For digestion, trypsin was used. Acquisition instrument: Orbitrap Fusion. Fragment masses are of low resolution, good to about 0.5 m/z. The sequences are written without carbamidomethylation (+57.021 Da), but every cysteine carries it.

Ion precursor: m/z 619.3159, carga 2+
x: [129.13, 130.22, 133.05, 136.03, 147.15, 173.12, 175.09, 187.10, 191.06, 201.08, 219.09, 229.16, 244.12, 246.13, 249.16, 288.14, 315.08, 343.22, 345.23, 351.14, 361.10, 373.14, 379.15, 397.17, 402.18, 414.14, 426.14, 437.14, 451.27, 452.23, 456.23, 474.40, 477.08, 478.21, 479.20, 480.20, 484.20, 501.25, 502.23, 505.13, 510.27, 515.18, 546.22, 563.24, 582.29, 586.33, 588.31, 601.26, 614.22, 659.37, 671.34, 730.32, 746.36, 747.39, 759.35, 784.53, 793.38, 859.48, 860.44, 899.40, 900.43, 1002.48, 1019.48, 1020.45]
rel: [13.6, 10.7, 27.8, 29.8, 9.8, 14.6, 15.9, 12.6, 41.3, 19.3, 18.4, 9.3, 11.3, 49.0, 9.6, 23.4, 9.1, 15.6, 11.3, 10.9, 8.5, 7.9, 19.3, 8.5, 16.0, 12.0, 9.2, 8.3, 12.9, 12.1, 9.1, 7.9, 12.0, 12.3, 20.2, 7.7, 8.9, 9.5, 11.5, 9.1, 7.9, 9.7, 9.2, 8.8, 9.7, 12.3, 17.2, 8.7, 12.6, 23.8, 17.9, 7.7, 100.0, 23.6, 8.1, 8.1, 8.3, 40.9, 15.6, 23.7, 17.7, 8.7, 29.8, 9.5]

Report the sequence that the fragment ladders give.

The neutral mass of the precursor (m/z 619.3159, 2+) is 1236.617 Da.

Beginning at water plus a proton (19.018), read the y ions from the C-terminus:
y1 147.15: +128.13 = K/Q
y2 246.13: +98.98 = V
y3 345.23: +99.10 = V
y4 474.40: +129.17 = E
y5 588.31: +113.91 = N
y6 659.37: +71.06 = A
y7 746.36: +86.99 = S
y8 859.48: +113.12 = L/I
y9 1019.48: +160.00 = C(+57.02)
The last y ion falls 218.14 short of MH+, which corresponds to possibly A + F, or A + M(+15.99), or M + S

b ions, from the N-terminus, starting at a proton (1.007):
b2 219.09: +218.08 = possibly A + F, or A + M(+15.99), or M + S
b3 379.15: +160.06 = C(+57.02)

The steps fix <gap 218.08>CLSANEVV(K/Q), where a mass stands for residues that they leave open. Read L as L or I.

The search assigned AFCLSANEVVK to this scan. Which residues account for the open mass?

AF weighs 218.106, for the gap of 218.08.
The whole peptide comes to 1236.617 Da, against 1236.617 measured.

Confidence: confident
Fragment matches:
| m/z | ion |
|---|---|
| 746.36 | y7 |
| 246.13 | y2 |
| 191.06 | a2 |
| 859.48 | y8 |
| 1019.48 | y9 |
| 659.37 | y6 |
| 747.39 | y7 isotope |
| 201.08 | b2-H2O |
| 379.15 | b3 |
| 219.09 | b2 |
| 588.31 | y5 |
| 860.44 | y8 isotope |
| 129.13 | y1-H2O |
| 345.23 | y3 |
| 351.14 | a3 |
| 147.15 | y1 |
| 1020.45 | y9 isotope |
| 229.16 | y2-NH3 |
| 456.23 | y4-H2O |
| 1002.48 | y9-NH3 |
| 361.10 | b3-H2O |
| 474.40 | y4 |
| 510.27 | y9++ |